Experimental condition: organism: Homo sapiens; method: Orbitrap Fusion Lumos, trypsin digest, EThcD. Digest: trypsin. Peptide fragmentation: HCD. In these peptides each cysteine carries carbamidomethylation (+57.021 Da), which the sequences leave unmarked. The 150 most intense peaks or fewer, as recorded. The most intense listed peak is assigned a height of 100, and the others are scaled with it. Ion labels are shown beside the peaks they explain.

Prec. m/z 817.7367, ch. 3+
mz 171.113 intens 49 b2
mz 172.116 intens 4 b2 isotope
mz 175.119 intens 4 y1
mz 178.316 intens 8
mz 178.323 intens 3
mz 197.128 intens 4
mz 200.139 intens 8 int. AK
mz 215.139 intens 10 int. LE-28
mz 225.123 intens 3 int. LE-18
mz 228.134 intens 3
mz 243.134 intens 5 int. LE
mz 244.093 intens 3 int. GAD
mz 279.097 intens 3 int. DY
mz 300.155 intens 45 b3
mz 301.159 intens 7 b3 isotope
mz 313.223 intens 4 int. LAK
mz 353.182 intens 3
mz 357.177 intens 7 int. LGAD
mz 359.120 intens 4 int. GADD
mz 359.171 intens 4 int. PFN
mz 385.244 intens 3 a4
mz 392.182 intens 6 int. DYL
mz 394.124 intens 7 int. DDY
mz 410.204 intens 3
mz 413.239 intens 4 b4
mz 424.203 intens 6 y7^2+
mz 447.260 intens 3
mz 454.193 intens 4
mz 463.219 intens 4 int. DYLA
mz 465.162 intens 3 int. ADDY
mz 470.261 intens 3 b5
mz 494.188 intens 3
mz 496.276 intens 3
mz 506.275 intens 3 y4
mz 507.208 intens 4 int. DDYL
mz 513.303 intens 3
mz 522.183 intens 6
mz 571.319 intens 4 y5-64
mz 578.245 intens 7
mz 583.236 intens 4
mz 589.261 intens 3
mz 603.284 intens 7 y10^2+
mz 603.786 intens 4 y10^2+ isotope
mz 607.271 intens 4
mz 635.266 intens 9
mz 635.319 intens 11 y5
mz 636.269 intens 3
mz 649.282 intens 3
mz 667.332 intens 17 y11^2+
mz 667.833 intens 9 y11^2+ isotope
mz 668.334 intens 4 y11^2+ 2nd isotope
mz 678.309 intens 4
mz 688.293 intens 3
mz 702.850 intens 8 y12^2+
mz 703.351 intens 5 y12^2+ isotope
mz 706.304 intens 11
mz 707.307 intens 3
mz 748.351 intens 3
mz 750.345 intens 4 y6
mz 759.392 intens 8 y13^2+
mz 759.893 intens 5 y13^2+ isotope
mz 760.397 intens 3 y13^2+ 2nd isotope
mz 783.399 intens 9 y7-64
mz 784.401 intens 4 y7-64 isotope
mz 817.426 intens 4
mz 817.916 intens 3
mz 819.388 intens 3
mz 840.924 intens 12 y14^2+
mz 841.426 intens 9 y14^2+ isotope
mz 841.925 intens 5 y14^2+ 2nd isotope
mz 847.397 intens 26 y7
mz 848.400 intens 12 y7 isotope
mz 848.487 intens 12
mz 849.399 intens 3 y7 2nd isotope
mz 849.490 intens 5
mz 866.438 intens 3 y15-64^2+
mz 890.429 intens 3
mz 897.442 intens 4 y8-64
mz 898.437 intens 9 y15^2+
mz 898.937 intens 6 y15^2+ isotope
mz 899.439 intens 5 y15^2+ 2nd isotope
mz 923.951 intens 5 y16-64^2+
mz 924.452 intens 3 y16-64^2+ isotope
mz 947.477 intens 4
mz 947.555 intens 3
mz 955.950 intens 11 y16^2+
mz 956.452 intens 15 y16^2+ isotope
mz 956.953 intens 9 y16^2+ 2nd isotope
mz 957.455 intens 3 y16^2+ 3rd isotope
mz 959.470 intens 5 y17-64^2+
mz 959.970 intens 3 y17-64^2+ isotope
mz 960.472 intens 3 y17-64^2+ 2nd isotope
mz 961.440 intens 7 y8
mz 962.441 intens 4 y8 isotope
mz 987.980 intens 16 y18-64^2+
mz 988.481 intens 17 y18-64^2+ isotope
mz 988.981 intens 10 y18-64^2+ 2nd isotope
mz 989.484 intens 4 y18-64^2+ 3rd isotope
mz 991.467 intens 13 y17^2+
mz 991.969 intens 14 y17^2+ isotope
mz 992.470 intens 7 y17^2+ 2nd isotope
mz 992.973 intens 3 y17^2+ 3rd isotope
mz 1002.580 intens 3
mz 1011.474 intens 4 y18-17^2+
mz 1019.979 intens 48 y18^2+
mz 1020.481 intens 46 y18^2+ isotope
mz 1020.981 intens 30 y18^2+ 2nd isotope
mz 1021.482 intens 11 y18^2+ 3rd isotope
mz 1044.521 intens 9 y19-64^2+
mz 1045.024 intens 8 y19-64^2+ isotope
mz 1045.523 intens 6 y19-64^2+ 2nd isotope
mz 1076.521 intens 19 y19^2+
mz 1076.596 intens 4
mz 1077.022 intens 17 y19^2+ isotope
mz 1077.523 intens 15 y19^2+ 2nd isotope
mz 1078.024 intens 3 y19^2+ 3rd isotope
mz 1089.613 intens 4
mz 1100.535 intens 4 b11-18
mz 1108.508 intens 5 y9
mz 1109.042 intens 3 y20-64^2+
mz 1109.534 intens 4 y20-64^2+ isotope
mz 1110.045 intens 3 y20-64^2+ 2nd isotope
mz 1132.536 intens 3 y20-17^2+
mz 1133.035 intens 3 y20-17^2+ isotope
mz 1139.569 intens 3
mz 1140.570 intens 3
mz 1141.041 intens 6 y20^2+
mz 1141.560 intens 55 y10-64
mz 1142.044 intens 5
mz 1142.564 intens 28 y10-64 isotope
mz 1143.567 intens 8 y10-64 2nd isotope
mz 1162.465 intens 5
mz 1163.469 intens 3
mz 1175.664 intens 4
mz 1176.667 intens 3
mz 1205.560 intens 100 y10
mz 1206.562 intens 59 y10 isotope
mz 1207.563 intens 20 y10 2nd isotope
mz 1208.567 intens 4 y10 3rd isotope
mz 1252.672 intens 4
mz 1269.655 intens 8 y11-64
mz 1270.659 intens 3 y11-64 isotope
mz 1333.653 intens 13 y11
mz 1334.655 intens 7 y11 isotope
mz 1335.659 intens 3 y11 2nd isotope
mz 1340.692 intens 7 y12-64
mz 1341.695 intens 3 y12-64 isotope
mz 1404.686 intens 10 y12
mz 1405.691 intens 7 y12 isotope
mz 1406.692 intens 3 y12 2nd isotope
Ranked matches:
- GLELGADDYLAKPFNPDELM[Oxidation]AR (near certain)
Chemical formula: C108H167N27O36S | Calculated monoisotopic mass: 2450.1788 Da | Intensity explained: 86% | Order taken from the database: G1-L2, L19-A21